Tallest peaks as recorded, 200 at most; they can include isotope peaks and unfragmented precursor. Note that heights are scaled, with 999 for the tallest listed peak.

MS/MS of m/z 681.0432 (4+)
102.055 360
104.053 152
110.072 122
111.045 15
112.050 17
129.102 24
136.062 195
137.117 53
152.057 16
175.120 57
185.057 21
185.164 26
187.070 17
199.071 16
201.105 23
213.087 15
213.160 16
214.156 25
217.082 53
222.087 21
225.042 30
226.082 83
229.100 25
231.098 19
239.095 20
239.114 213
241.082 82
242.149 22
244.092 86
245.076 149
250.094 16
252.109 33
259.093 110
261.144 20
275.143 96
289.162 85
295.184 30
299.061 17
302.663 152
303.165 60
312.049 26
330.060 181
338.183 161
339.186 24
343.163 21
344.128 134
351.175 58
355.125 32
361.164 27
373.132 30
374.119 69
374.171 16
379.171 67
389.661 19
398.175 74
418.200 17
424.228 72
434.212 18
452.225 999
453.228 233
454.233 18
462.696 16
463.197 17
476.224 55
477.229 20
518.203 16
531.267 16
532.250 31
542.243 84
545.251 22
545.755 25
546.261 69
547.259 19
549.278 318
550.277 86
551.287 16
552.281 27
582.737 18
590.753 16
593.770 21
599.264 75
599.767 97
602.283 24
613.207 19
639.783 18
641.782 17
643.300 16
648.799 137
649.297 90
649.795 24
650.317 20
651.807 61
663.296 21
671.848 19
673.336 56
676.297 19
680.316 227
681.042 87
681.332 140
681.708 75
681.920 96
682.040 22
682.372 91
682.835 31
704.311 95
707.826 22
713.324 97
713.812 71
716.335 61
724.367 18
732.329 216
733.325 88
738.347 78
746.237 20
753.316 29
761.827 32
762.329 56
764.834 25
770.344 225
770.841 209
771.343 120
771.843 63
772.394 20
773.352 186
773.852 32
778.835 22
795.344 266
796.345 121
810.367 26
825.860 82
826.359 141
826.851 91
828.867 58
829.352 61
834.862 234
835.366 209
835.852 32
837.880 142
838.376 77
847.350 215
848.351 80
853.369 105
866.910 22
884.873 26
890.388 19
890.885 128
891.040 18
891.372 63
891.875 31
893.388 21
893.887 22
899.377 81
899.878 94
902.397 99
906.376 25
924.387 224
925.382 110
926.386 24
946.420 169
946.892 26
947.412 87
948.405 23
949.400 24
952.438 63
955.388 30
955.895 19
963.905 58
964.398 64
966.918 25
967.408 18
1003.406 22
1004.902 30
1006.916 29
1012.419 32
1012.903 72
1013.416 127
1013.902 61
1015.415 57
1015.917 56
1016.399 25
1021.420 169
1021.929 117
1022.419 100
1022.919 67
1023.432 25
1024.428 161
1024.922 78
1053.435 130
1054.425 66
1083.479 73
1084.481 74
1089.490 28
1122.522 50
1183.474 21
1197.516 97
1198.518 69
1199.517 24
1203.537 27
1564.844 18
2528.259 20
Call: THVNPMDEEENEVNHVN[Deamidated]GEQENR (almost certain, 99%)
Formula: C108H165N35O46S; Theoretical neutral mass: 2720.1369 Da; Precursor mass error: +2.5 ppm; Intensity explained: 63%; Cleavages seen: 20 of 22; Protein: WD repeat-containing protein 48 (WDR48, Q8TAF3); Protein positions: 477-499
Assigned peaks: E immonium at 102.055 | M immonium at 104.053 | H immonium at 110.072 | y1 at 175.120 | internal GE at 187.070 | internal PM-CO at 201.105 | internal DE-CO at 217.082 | internal EN-H2O at 226.082 | internal PM at 229.100 | internal EE-CO at 231.098 | b2 at 239.114 | internal EE-H2O at 241.082 | internal EN at 244.092 | internal DE at 245.076 | internal NH at 252.109 | internal EE at 259.093 | b5^2 at 275.143 | y2 at 289.162 | b3 at 338.183 | b3 13C at 339.186 | internal NEV at 343.163 | internal PMD at 344.128 | internal HVN at 351.175 | internal EEN-H2O at 355.125 | internal EEN at 373.132 | internal DEE at 374.119 | b7-NH3^2 at 389.661 | b7^2 at 398.175 | y3 at 418.200 | a4 at 424.228 | b4-H2O at 434.212 | b4 at 452.225 | b4 13C at 453.228 | b4 13C2 at 454.233 | b8^2 at 462.696 | b8^2 13C at 463.197 | b5-H2O at 531.267 | b5-NH3 at 532.250 | y9^2 at 542.243 | y4 at 546.261 | y4 13C at 547.259 | b5 at 549.278 | b5 13C at 550.277 | b10-H2O^2 at 582.737 | y10-NH3^2 at 590.753 | y10^2 at 599.264 | y10^2 13C at 599.767 | y11^2 at 648.799 | y11^2 13C at 649.297 | y11^2 13C2 at 649.795 | b6-NH3 at 663.296 | precursor^4 at 681.042 | y12-H2O^2 at 704.311 | y12^2 at 713.324 | y6 at 732.329 | y13-NH3^2 at 761.827 | y13-NH3^2 13C at 762.329 | y13^2 at 770.344 | y13^2 13C at 770.841 | y13^2 13C2 at 771.343 | y13^2 13C3 at 771.843 | b7 at 795.344 | b7 13C at 796.345 | y14-H2O^2 at 825.860 | y14-H2O^2 13C at 826.359 | y14^2 at 834.862 | y14^2 13C at 835.366 | y7 at 847.350 | y7 13C at 848.351 | y15-H2O^2 at 890.388 | y15^2 at 899.377 | y15^2 13C at 899.878 | b8-H2O at 906.376 | b8 at 924.387 | y8 at 946.420 | y16-NH3^2 at 955.388 | y16-NH3^2 13C at 955.895 | y16^2 at 963.905 | y17-H2O^2 at 1012.419 | y17-NH3^2 at 1012.903 | b18-NH3^2 at 1015.415 | b18-NH3^2 13C at 1015.917 | y17^2 at 1021.420 | y17^2 13C at 1021.929 | b9 at 1053.435 | y9 at 1083.479 | y9 13C at 1084.481 | y20-H2O^2 at 1183.474 | y10 at 1197.516 | y10 13C at 1198.518 | y10 13C2 at 1199.517

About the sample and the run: Sample species: Homo sapiens. Recorded for this sample: extract: whole proteome; method: triplex SILAC (light/medium/heavy), basic reversed-phase fractionation, Q Exactive; silac mix: light lenalidomide 1 uM, medium lenalidomide 10 uM, heavy DMSO; fraction: 04. Enzyme: trypsin. Which fragmentation method? HCD.